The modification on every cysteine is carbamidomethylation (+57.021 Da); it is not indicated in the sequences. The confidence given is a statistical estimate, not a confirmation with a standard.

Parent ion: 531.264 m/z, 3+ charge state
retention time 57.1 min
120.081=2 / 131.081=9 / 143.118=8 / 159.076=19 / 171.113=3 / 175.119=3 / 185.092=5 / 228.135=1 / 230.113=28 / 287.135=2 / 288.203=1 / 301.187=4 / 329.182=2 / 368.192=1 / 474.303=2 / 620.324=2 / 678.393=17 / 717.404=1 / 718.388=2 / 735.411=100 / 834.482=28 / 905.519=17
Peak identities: 620.324 -> y6, 230.113 -> b3 +GAT, 120.081 -> Imm-F
Suggested sequence: GATPHFDFVSAEVSK, 60%
Neutral mass: 1590.770 Da

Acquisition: The protein sample was treated with trypsin for digestion. Instrument used: Orbitrap Exploris 480.